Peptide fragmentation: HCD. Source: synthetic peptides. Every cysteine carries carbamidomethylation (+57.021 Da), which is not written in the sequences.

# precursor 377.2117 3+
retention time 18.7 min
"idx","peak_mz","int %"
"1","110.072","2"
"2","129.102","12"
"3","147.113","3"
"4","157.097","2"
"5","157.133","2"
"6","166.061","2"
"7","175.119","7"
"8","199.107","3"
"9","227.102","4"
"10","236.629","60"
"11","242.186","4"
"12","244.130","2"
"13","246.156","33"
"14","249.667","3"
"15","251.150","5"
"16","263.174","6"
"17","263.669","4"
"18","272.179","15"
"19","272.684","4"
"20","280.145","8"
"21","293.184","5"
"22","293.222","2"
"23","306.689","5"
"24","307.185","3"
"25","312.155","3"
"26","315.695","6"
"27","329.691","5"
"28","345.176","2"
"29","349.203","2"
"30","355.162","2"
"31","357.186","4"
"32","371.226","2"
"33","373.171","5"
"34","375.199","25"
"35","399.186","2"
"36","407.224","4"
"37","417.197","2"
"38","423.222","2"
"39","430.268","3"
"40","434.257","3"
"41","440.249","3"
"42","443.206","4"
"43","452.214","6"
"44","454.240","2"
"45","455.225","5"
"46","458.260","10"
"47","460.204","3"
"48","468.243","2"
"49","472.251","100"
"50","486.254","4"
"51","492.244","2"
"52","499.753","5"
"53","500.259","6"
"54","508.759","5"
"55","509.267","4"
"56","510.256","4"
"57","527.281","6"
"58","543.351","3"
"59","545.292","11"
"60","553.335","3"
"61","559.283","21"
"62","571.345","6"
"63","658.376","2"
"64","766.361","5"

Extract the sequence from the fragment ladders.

A neutral mass of 1128.613 Da follows from the precursor at m/z 377.2117 with charge 3+.

y ladder (C-terminus first), start = water + proton (19.018):
y1 175.119: +156.101 = R
y2 246.156: +71.037 = A
y3 375.199: +129.043 = E
y4 472.251: +97.052 = P
y5 559.283: +87.032 = S
What is left from the last y ion to MH+: 570.34 = residues not identified by this step

The b ions, taken from the N-terminus, build up from a proton (1.007):
b2 242.186: +241.179 = tentatively K + L/I, order unknown
b3 371.226: +129.040 = E
b4 458.260: +87.034 = S
b5 571.345: +113.085 = L/I
b6 658.376: +87.031 = S

These singly charged ions give only part of the sequence: [241.179]ESLSPEAR. Leu and Ile weigh the same, so both are written L.

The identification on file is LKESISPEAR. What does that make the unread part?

241.179 Da is LK, whose residues add up to 241.179.
Calculated mass 1128.614 Da; observed 1128.613 Da.

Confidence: 0.98
Ions assigned:
175.12  y1
199.11  internal-PE-CO
227.10  internal-PE
236.63  y4++
242.19  b2
246.16  y2
280.15  y5++
329.69  b6++
345.18  internal-KES
357.19  y3-H2O
371.23  b3
375.20  y3
417.20  internal-ESIS
430.27  a4
440.25  b4-H2O
454.24  y4-H2O
455.23  y4-NH3
458.26  b4
472.25  y4
500.26  y9-NH3++
543.35  a5
553.34  b5-H2O
559.28  y5
571.35  b5
658.38  b6